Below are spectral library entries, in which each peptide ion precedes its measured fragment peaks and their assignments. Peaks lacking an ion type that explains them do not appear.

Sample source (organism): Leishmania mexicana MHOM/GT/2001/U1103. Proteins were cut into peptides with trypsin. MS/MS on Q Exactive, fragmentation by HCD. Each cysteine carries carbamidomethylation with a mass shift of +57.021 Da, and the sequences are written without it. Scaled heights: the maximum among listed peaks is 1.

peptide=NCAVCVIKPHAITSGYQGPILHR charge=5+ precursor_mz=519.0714
204.080 (0.09) int. CA-CO
232.075 (0.10) int. CA
232.111 (0.25) int. VC-CO
235.119 (0.23) int. PH
251.150 (0.09) int. LH
260.106 (0.26) int. VC
268.164 (0.06) int. GPI
275.080 (0.28) b2
292.128 (0.08) int. YQ
294.167 (0.07) y2-H2O
295.150 (0.11) y2-NH3
306.156 (0.12) int. PHA
312.178 (0.36) y2
318.203 (0.12) y5 2+
331.143 (0.18) int. CAV
346.118 (0.20) b3
346.713 (0.06) y6 2+
359.173 (0.06) int. VCV
363.211 (0.05) int. KPH
373.190 (0.05) int. CVI
402.232 (0.09) y7-NH3 2+
408.235 (0.07) y3-NH3
419.240 (0.07) int. PHAI
425.262 (0.75) y3
434.253 (0.11) int. KPHA
445.187 (0.07) b4
538.346 (0.39) y4
635.398 (0.66) y5
692.420 (1.00) y6
803.453 (0.24) y7-NH3
820.478 (0.19) y7
1040.563 (0.08) y9
1127.595 (0.06) y10
1228.644 (0.08) y11
ID confidence: secure